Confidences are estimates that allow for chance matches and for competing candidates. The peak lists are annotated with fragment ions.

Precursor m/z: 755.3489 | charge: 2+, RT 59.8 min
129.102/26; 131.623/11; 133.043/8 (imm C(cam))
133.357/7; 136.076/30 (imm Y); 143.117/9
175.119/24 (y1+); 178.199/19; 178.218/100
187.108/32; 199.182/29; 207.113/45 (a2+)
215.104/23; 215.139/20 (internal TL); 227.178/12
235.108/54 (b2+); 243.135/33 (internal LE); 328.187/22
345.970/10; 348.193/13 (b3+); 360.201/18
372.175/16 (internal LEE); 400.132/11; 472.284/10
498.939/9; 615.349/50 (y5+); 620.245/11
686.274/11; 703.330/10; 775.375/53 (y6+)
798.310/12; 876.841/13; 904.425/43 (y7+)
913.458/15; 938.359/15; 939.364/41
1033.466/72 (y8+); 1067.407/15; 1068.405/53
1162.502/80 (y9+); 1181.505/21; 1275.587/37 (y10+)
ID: AYLEEEC[Carbamidomethyl]PETLR - 99%
Mods: carbamidomethylation on C7 | Intensity explained: 51% | Residues the ladder does not order: A1-Y2, P8-L11

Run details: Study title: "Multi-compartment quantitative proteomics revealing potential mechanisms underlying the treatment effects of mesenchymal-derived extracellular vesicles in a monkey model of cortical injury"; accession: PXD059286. The biological material was derived from Macaca mulatta. Digest: trypsin. Run on Orbitrap Fusion Lumos, fragmented with HCD.